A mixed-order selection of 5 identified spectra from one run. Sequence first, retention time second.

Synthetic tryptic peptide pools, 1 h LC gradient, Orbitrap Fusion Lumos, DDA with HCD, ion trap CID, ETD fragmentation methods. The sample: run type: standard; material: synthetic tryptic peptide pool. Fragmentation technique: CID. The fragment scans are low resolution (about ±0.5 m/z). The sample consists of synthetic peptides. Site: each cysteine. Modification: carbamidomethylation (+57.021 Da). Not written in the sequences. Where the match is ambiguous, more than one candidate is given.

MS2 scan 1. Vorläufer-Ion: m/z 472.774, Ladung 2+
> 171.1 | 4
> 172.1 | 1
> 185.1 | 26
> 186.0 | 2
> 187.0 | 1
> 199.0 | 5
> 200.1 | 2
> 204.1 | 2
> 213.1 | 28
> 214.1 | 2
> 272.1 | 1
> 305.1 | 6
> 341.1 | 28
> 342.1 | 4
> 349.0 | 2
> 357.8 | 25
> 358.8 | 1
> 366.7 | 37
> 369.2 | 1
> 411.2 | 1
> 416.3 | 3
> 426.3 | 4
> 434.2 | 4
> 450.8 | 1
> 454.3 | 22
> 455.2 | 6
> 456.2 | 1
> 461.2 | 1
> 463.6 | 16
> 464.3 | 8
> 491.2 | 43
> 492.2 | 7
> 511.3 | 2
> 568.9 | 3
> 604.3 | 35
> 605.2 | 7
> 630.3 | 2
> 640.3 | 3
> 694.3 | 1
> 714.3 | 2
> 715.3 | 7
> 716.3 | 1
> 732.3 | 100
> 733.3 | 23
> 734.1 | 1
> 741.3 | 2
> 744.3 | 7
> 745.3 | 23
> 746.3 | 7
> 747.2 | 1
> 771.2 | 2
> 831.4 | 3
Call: LVQLGETGK (prob. 0.99)
Fragment annotation:
> 171.1 | 4 "?"
> 172.1 | 1 "?"
> 185.1 | 26 "a2"
> 186.0 | 2 "?"
> 187.0 | 1 "?"
> 199.0 | 5 "?"
> 200.1 | 2 "?"
> 204.1 | 2 "y2"
> 213.1 | 28 "b2"
> 214.1 | 2 "?"
> 272.1 | 1 "?"
> 305.1 | 6 "y3"
> 341.1 | 28 "b3"
> 342.1 | 4 "?"
> 349.0 | 2 "?"
> 357.8 | 25 "y7-H2O++"
> 358.8 | 1 "?"
> 366.7 | 37 "y7++"
> 369.2 | 1 "?"
> 411.2 | 1 "?"
> 416.3 | 3 "?"
> 426.3 | 4 "a4"
> 434.2 | 4 "y4"
> 450.8 | 1 "?"
> 454.3 | 22 "b4"
> 455.2 | 6 "b4 13C"
> 456.2 | 1 "?"
> 461.2 | 1 "?"
> 463.6 | 16 "precursor-H2O++"
> 464.3 | 8 "?"
> 491.2 | 43 "y5"
> 492.2 | 7 "y5 13C"
> 511.3 | 2 "b5"
> 568.9 | 3 "?"
> 604.3 | 35 "y6"
> 605.2 | 7 "y6 13C"
> 630.3 | 2 "?"
> 640.3 | 3 "b6"
> 694.3 | 1 "?"
> 714.3 | 2 "y7-H2O"
> 715.3 | 7 "y7-NH3"
> 716.3 | 1 "y7-NH3 13C"
> 732.3 | 100 "y7"
> 733.3 | 23 "y7 13C"
> 734.1 | 1 "?"
> 741.3 | 2 "?"
> 744.3 | 7 "?"
> 745.3 | 23 "?"
> 746.3 | 7 "?"
> 747.2 | 1 "?"
> 771.2 | 2 "?"
> 831.4 | 3 "y8"
tR = 23.4 min

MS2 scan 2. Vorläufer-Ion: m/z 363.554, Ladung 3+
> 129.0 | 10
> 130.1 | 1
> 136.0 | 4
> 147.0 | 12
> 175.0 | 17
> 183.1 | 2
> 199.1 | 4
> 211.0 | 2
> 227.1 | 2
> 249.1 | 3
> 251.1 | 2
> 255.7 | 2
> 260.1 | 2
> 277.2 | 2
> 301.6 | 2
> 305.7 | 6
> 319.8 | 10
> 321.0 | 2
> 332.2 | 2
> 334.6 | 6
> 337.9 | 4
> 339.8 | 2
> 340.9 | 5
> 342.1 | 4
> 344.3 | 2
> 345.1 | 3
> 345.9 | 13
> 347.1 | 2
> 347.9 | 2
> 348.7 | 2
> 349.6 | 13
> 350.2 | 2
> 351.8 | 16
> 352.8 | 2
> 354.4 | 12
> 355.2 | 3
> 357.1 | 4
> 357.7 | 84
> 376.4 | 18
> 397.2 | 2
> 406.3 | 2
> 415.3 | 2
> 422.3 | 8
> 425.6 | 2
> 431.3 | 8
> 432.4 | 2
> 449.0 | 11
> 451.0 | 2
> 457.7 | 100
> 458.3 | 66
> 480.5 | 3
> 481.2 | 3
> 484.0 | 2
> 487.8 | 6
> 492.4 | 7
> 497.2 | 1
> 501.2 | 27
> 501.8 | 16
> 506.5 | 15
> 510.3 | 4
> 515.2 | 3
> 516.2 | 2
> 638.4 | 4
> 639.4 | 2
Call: SSYLKIHLK (prob. 0.99)
Fragment annotation:
> 129.0 | 10 "y1-H2O"
> 130.1 | 1 "?"
> 136.0 | 4 "Y immonium"
> 147.0 | 12 "y1"
> 175.0 | 17 "b2"
> 183.1 | 2 "?"
> 199.1 | 4 "?"
> 211.0 | 2 "?"
> 227.1 | 2 "?"
> 249.1 | 3 "?"
> 251.1 | 2 "?"
> 255.7 | 2 "?"
> 260.1 | 2 "?"
> 277.2 | 2 "?"
> 301.6 | 2 "?"
> 305.7 | 6 "?"
> 319.8 | 10 "y5++"
> 321.0 | 2 "?"
> 332.2 | 2 "?"
> 334.6 | 6 "?"
> 337.9 | 4 "?"
> 339.8 | 2 "?"
> 340.9 | 5 "?"
> 342.1 | 4 "?"
> 344.3 | 2 "?"
> 345.1 | 3 "?"
> 345.9 | 13 "?"
> 347.1 | 2 "?"
> 347.9 | 2 "?"
> 348.7 | 2 "?"
> 349.6 | 13 "?"
> 350.2 | 2 "?"
> 351.8 | 16 "?"
> 352.8 | 2 "?"
> 354.4 | 12 "?"
> 355.2 | 3 "?"
> 357.1 | 4 "?"
> 357.7 | 84 "precursor-H2O+++"
> 376.4 | 18 "y6++"
> 397.2 | 2 "?"
> 406.3 | 2 "?"
> 415.3 | 2 "b7++"
> 422.3 | 8 "?"
> 425.6 | 2 "?"
> 431.3 | 8 "?"
> 432.4 | 2 "?"
> 449.0 | 11 "?"
> 451.0 | 2 "?"
> 457.7 | 100 "y7++"
> 458.3 | 66 "?"
> 480.5 | 3 "?"
> 481.2 | 3 "?"
> 484.0 | 2 "?"
> 487.8 | 6 "?"
> 492.4 | 7 "?"
> 497.2 | 1 "?"
> 501.2 | 27 "y8++"
> 501.8 | 16 "?"
> 506.5 | 15 "?"
> 510.3 | 4 "y4"
> 515.2 | 3 "?"
> 516.2 | 2 "?"
> 638.4 | 4 "y5"
> 639.4 | 2 "y5 13C"
tR = 25.0 min

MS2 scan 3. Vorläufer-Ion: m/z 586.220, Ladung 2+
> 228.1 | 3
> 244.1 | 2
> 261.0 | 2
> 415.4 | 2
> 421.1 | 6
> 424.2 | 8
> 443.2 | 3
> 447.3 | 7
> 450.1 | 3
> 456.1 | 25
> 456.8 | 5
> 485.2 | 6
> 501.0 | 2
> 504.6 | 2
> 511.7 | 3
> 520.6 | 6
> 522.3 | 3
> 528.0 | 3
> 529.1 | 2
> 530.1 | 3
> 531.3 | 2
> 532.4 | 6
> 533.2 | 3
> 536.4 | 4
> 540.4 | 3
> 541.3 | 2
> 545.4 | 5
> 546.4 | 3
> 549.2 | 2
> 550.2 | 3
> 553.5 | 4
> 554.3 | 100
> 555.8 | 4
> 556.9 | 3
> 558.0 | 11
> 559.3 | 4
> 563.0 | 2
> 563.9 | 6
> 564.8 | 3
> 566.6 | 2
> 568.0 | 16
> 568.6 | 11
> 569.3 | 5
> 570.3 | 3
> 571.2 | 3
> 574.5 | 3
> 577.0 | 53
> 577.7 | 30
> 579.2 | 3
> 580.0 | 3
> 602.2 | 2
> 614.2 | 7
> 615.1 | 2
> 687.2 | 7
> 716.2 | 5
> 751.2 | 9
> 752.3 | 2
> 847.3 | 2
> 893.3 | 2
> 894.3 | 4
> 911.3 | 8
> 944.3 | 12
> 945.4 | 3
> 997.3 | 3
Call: MECHEYM(+15.99)R (prob. 0.99)
Fragment annotation:
> 228.1 | 3 "?"
> 244.1 | 2 "?"
> 261.0 | 2 "b2"
> 415.4 | 2 "?"
> 421.1 | 6 "b3"
> 424.2 | 8 "?"
> 443.2 | 3 "?"
> 447.3 | 7 "?"
> 450.1 | 3 "?"
> 456.1 | 25 "y6++"
> 456.8 | 5 "?"
> 485.2 | 6 "y3"
> 501.0 | 2 "?"
> 504.6 | 2 "?"
> 511.7 | 3 "?"
> 520.6 | 6 "?"
> 522.3 | 3 "?"
> 528.0 | 3 "?"
> 529.1 | 2 "?"
> 530.1 | 3 "a4"
> 531.3 | 2 "?"
> 532.4 | 6 "?"
> 533.2 | 3 "?"
> 536.4 | 4 "?"
> 540.4 | 3 "?"
> 541.3 | 2 "?"
> 545.4 | 5 "?"
> 546.4 | 3 "?"
> 549.2 | 2 "?"
> 550.2 | 3 "?"
> 553.5 | 4 "?"
> 554.3 | 100 "?"
> 555.8 | 4 "?"
> 556.9 | 3 "?"
> 558.0 | 11 "b4"
> 559.3 | 4 "?"
> 563.0 | 2 "?"
> 563.9 | 6 "?"
> 564.8 | 3 "?"
> 566.6 | 2 "?"
> 568.0 | 16 "?"
> 568.6 | 11 "?"
> 569.3 | 5 "?"
> 570.3 | 3 "?"
> 571.2 | 3 "?"
> 574.5 | 3 "?"
> 577.0 | 53 "precursor-H2O++"
> 577.7 | 30 "?"
> 579.2 | 3 "?"
> 580.0 | 3 "?"
> 602.2 | 2 "?"
> 614.2 | 7 "y4"
> 615.1 | 2 "y4 13C"
> 687.2 | 7 "b5"
> 716.2 | 5 "?"
> 751.2 | 9 "y5"
> 752.3 | 2 "y5 13C"
> 847.3 | 2 "?"
> 893.3 | 2 "y6-H2O"
> 894.3 | 4 "y6-NH3"
> 911.3 | 8 "y6"
> 944.3 | 12 "?"
> 945.4 | 3 "?"
> 997.3 | 3 "b7"
tR = 14.5 min

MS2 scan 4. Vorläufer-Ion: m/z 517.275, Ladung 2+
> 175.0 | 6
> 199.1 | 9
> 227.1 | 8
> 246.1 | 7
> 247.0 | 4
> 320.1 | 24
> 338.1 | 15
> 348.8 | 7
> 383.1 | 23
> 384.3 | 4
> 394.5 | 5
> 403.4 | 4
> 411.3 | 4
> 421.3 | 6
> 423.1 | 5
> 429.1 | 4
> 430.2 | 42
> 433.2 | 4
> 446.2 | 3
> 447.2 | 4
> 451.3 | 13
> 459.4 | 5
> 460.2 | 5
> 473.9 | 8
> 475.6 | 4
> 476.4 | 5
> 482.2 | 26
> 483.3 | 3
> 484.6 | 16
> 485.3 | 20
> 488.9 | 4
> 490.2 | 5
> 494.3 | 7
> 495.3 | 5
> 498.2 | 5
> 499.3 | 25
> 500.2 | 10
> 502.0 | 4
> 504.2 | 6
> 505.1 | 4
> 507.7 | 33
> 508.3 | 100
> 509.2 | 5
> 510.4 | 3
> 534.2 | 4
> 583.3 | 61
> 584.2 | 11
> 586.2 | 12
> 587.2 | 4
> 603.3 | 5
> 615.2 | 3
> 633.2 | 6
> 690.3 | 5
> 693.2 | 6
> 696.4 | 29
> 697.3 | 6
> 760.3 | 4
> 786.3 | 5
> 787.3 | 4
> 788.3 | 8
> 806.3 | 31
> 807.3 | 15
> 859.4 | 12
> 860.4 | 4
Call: SSYLTVHAR (prob. 0.99)
Fragment annotation:
> 175.0 | 6 "?"
> 199.1 | 9 "?"
> 227.1 | 8 "?"
> 246.1 | 7 "y2"
> 247.0 | 4 "?"
> 320.1 | 24 "b3-H2O"
> 338.1 | 15 "b3"
> 348.8 | 7 "?"
> 383.1 | 23 "y3"
> 384.3 | 4 "y3 13C"
> 394.5 | 5 "?"
> 403.4 | 4 "?"
> 411.3 | 4 "?"
> 421.3 | 6 "?"
> 423.1 | 5 "?"
> 429.1 | 4 "?"
> 430.2 | 42 "y7++ or b8++"
> 433.2 | 4 "b4-H2O"
> 446.2 | 3 "?"
> 447.2 | 4 "?"
> 451.3 | 13 "b4"
> 459.4 | 5 "?"
> 460.2 | 5 "?"
> 473.9 | 8 "?"
> 475.6 | 4 "?"
> 476.4 | 5 "?"
> 482.2 | 26 "y4"
> 483.3 | 3 "y4 13C"
> 484.6 | 16 "?"
> 485.3 | 20 "?"
> 488.9 | 4 "?"
> 490.2 | 5 "?"
> 494.3 | 7 "?"
> 495.3 | 5 "?"
> 498.2 | 5 "?"
> 499.3 | 25 "?"
> 500.2 | 10 "?"
> 502.0 | 4 "?"
> 504.2 | 6 "?"
> 505.1 | 4 "?"
> 507.7 | 33 "?"
> 508.3 | 100 "precursor-H2O++"
> 509.2 | 5 "?"
> 510.4 | 3 "?"
> 534.2 | 4 "b5-H2O"
> 583.3 | 61 "y5"
> 584.2 | 11 "y5 13C"
> 586.2 | 12 "?"
> 587.2 | 4 "?"
> 603.3 | 5 "?"
> 615.2 | 3 "?"
> 633.2 | 6 "b6-H2O"
> 690.3 | 5 "?"
> 693.2 | 6 "?"
> 696.4 | 29 "y6"
> 697.3 | 6 "y6 13C"
> 760.3 | 4 "?"
> 786.3 | 5 "?"
> 787.3 | 4 "?"
> 788.3 | 8 "b7"
> 806.3 | 31 "?"
> 807.3 | 15 "?"
> 859.4 | 12 "y7 or b8"
> 860.4 | 4 "?"
tR = 20.0 min

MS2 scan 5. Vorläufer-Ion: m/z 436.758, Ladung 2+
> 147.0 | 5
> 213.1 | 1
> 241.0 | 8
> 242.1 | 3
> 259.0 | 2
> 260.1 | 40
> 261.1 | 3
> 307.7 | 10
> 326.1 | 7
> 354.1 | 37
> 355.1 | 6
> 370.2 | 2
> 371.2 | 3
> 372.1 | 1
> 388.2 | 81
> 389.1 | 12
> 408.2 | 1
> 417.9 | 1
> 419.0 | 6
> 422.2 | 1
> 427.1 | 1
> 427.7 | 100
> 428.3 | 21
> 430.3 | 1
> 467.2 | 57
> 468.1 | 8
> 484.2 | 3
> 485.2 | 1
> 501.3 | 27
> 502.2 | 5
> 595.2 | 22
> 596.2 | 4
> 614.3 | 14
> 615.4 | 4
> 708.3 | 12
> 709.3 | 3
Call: EELLQLK (prob. 0.99)
Fragment annotation:
> 147.0 | 5 "y1"
> 213.1 | 1 "?"
> 241.0 | 8 "b2-H2O"
> 242.1 | 3 "?"
> 259.0 | 2 "b2"
> 260.1 | 40 "y2"
> 261.1 | 3 "?"
> 307.7 | 10 "y5++"
> 326.1 | 7 "?"
> 354.1 | 37 "b3-H2O"
> 355.1 | 6 "?"
> 370.2 | 2 "y3-H2O"
> 371.2 | 3 "y3-NH3"
> 372.1 | 1 "?"
> 388.2 | 81 "y3"
> 389.1 | 12 "y3 13C"
> 408.2 | 1 "?"
> 417.9 | 1 "?"
> 419.0 | 6 "?"
> 422.2 | 1 "?"
> 427.1 | 1 "?"
> 427.7 | 100 "precursor-H2O++"
> 428.3 | 21 "?"
> 430.3 | 1 "?"
> 467.2 | 57 "b4-H2O"
> 468.1 | 8 "b4-H2O 13C"
> 484.2 | 3 "y4-NH3"
> 485.2 | 1 "b4"
> 501.3 | 27 "y4"
> 502.2 | 5 "y4 13C"
> 595.2 | 22 "b5-H2O"
> 596.2 | 4 "?"
> 614.3 | 14 "y5"
> 615.4 | 4 "y5 13C"
> 708.3 | 12 "b6-H2O"
> 709.3 | 3 "?"
tR = 33.5 min